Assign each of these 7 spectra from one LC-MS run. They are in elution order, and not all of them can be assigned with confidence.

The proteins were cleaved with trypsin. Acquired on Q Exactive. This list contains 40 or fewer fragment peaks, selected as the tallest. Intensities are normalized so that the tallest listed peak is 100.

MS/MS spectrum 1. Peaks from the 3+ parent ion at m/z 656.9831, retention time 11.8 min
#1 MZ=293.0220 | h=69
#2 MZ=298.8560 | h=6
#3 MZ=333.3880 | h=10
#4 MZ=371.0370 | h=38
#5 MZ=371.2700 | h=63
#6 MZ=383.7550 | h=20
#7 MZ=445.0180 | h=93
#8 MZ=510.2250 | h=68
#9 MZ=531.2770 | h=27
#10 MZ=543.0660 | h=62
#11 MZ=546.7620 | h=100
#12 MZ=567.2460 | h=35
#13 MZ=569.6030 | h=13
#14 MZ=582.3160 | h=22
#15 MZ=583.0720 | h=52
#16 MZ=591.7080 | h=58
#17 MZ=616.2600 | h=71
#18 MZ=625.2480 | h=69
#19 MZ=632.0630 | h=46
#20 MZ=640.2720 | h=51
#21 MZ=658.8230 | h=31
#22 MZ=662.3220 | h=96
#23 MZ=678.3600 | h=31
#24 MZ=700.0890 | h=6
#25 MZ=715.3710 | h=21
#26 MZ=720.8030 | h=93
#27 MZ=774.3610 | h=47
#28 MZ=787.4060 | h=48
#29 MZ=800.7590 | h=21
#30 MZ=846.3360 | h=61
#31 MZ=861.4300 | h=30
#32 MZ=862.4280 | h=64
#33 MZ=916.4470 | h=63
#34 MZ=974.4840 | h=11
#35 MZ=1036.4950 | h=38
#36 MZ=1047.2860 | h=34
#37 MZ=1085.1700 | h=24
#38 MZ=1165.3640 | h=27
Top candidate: no peptide assigned

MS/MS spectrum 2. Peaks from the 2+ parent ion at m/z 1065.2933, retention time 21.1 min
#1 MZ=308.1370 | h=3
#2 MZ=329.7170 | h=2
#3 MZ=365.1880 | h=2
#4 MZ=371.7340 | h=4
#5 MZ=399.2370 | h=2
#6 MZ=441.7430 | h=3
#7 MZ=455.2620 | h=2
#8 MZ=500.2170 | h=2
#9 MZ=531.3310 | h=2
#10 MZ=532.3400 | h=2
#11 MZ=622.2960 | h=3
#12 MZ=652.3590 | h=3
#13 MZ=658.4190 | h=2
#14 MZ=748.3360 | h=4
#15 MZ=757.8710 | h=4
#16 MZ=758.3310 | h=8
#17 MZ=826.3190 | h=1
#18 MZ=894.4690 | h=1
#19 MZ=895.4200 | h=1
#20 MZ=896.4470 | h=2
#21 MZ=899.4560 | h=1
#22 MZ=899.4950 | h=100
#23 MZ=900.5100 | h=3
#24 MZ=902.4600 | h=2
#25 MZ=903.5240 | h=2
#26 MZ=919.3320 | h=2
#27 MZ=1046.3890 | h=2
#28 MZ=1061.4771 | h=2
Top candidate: no confident match

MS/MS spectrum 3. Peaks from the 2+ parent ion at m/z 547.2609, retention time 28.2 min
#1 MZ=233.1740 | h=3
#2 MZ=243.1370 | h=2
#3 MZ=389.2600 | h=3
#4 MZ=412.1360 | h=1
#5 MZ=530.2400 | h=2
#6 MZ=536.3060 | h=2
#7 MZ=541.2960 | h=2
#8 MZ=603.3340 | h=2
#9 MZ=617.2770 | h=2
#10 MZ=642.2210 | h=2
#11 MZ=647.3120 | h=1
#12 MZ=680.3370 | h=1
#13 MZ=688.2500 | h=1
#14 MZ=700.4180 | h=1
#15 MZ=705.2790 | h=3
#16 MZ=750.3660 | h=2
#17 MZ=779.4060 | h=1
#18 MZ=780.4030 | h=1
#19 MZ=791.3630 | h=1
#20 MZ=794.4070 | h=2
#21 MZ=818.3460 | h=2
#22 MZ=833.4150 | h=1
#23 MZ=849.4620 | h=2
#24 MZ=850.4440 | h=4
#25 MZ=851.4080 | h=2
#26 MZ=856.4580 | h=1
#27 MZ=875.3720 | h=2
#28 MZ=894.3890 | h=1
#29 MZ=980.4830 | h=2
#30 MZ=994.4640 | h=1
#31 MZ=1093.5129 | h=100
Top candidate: unidentified

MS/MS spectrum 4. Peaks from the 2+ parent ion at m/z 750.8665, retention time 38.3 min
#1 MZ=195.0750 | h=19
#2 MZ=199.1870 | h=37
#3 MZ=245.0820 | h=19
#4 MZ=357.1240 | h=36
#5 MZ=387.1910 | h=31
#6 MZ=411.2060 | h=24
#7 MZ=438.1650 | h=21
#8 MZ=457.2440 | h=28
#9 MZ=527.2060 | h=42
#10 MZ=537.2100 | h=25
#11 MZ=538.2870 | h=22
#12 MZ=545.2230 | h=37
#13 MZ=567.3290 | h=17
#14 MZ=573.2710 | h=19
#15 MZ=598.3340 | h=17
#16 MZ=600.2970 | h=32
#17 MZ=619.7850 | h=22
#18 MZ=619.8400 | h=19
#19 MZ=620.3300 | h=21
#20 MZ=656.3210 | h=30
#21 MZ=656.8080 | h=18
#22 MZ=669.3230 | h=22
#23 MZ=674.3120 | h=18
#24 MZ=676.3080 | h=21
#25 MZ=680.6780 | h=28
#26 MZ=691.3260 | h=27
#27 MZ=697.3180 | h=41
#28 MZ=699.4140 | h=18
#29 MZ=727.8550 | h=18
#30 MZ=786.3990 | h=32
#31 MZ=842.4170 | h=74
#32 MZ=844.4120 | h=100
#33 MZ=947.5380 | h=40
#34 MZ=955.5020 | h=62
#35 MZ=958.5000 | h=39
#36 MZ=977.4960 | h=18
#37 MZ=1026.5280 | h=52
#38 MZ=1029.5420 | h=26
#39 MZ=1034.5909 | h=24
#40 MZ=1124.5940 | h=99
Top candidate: unassigned

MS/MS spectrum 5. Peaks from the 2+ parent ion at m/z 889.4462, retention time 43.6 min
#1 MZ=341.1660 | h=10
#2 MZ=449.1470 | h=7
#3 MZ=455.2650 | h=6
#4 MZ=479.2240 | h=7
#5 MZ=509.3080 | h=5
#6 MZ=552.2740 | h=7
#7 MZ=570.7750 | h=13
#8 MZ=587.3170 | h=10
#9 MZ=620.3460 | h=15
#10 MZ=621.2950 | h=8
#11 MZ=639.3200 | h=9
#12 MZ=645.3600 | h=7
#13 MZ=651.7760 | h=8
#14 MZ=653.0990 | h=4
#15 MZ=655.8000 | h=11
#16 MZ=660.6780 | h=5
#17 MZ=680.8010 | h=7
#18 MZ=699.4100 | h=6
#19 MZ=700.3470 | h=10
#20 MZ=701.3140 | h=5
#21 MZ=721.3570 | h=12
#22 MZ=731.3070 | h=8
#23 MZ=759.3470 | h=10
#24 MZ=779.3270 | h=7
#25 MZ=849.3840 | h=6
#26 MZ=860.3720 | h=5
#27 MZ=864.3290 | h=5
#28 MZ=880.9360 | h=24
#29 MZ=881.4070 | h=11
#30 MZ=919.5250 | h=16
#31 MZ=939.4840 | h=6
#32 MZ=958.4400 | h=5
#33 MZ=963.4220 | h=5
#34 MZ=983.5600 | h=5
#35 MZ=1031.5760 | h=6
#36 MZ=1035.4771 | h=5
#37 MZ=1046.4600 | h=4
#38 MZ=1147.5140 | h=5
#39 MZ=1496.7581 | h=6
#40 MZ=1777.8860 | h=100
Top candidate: no peptide assigned

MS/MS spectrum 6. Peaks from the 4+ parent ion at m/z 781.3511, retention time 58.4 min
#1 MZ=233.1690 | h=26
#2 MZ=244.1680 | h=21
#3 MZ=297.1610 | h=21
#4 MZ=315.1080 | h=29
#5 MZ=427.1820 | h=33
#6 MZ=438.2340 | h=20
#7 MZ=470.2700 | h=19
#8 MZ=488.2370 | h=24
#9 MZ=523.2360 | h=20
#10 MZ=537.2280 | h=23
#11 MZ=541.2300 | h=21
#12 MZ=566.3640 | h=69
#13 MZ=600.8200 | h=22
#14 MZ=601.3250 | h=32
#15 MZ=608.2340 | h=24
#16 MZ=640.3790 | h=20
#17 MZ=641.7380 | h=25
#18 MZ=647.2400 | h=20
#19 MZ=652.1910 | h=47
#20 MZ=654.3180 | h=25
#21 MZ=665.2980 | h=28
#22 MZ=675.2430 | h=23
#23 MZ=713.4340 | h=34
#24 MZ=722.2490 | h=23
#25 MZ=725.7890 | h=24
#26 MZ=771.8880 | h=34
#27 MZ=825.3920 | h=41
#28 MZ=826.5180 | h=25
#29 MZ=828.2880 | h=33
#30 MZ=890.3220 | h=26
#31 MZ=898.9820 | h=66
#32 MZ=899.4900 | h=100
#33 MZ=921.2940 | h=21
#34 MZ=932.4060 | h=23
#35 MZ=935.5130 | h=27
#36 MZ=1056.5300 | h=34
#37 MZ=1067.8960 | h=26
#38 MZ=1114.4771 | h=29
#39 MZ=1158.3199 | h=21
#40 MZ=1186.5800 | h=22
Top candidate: unknown

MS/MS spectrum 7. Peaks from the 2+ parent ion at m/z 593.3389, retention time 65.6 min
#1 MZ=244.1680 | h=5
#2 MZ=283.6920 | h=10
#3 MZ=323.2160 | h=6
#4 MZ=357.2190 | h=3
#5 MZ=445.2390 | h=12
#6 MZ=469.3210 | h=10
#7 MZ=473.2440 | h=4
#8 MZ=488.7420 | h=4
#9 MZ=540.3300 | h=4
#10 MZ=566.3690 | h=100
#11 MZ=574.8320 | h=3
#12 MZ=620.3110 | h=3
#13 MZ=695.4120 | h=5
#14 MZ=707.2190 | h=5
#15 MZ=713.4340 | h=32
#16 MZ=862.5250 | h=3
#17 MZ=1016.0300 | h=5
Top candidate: no peptide assigned